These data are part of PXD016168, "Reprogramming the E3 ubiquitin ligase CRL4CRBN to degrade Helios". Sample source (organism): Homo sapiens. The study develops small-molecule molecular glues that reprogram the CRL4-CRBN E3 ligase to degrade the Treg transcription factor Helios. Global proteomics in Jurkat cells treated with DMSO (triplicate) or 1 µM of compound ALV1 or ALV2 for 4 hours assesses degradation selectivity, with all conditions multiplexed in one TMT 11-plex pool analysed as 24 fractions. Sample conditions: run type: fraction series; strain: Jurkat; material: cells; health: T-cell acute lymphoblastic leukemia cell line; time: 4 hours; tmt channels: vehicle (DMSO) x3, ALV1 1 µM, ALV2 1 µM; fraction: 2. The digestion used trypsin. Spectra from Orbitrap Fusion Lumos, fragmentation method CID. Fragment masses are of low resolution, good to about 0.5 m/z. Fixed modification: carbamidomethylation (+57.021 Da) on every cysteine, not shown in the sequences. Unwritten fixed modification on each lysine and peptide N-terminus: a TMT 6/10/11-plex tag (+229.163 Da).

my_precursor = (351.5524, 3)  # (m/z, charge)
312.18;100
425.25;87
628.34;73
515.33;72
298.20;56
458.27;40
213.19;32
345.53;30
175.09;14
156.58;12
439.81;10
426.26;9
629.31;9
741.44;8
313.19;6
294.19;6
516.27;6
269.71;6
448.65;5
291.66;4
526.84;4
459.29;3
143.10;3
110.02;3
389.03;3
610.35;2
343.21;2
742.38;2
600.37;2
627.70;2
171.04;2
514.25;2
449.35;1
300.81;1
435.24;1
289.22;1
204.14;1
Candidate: LDGLIHR [99%]
Formula: C44[13C]4H82N13[15N]O12
Precursor mass error: +1.2 ppm
Share of listed intensity explained: 94%
Cleavages seen: 6 of 6
Protein match: Integrator complex subunit 1 (INTS1, Q8N201)
Protein positions: 1835-1841
Residues whose order the peaks leave open: none
Labelled peaks:
312.18;100 "y2"
425.25;87 "y3"
628.34;73 "b4"
515.33;72 "b3"
298.20;56 "y5^2+"
458.27;40 "b2"
213.19;32 "y3^2+"
345.53;30 "precursor-H2O^3+"
175.09;14 "y1"
156.58;12 "y2^2+"
439.81;10 "b6^2+"
426.26;9 "y3 iso1"
629.31;9 "b4 iso1"
741.44;8 "b5"
313.19;6 "none"
294.19;6 "y2-H2O"
516.27;6 "b3 iso1"
269.71;6 "y4^2+"
448.65;5 "none"
291.66;4 "none"
526.84;4 "none"
459.29;3 "b2 iso1"
143.10;3 "none"
110.02;3 "imm(H)"
389.03;3 "none"
610.35;2 "b4-H2O"
343.21;2 "b1"
742.38;2 "b5 iso1"
600.37;2 "none"
627.70;2 "none"
171.04;2 "none"
514.25;2 "none"
449.35;1 "none"
300.81;1 "none"
435.24;1 "none"
289.22;1 "none"
204.14;1 "none"